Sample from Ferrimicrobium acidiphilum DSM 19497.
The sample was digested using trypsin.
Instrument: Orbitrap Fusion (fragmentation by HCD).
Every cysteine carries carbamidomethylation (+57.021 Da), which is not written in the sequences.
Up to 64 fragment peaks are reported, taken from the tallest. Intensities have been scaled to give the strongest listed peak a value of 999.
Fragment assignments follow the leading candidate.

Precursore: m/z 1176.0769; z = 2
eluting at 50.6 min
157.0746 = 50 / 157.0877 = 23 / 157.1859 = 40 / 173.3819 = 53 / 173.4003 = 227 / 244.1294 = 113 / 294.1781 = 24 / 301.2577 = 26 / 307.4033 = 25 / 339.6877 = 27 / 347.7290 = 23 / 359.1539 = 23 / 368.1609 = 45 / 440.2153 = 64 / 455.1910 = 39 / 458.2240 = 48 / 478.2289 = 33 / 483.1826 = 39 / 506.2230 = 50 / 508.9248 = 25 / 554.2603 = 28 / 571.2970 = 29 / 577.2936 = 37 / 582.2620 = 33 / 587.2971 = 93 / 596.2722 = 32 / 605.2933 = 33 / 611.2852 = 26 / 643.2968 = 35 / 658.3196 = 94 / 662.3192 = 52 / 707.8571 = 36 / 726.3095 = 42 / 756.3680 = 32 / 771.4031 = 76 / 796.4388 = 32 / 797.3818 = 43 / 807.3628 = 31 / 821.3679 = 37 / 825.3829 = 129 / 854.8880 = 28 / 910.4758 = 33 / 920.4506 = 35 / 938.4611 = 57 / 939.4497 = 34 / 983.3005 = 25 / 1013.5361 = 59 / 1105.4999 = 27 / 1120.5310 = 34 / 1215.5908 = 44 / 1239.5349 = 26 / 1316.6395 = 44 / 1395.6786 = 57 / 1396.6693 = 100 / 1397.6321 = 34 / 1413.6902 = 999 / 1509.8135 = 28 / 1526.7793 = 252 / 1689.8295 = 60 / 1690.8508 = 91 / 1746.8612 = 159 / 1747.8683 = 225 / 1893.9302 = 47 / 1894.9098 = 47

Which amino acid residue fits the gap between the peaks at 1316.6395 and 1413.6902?
Spacing 97.0507 -> proline (P), residue mass 97.0528.

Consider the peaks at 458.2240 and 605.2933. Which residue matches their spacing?
It works out to 147.0693, which fits phenylalanine (F) (residue mass 147.0684).

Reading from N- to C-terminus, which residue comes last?
K (lysine).

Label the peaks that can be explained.
  294.18 y2 +FK
  658.32 y5 +SNY
  771.40 y6 +L
  1013.54 y8 +LQ[Deamidated]
  1215.59 y10 +SD
  1316.64 y11 +T
  1413.69 y12 +P
  1526.78 y13 +L
  1689.83 y14 +Y
  1746.86 y15 +G
  1893.93 y16 +F
  244.13 b3 +SGV
  458.22 b5 +VD
  605.29 b6 +F
  662.32 b7 +G
  825.38 b8 +Y
  938.46 b9 +L
  1894.91 b18
  554.26 y4-NH3
  1395.68 y12-H2O
  1396.67 y12-NH3
  440.22 b5-H2O
  807.36 b8-H2O
  920.45 b9-H2O
  797.38 a8
  368.16 FGY internal
  478.23 LSNY internal
  643.30 PTSDLQ[Deamidated] internal
  1747.87 y15 iso1

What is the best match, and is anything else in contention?
SGVVDFGYLPTSDLQ[Deamidated]LSNYFK [very likely, 95%]

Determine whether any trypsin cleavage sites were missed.
No.

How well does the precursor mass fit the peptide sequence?
theoretical_mz=1176.0757; error=+1.0 ppm.

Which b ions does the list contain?
b3, b5, b6, b7, b8, b9 and b18.

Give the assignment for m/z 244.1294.
It is b3 at m/z 244.1294: the first 3 residues (SGV), charge 1+.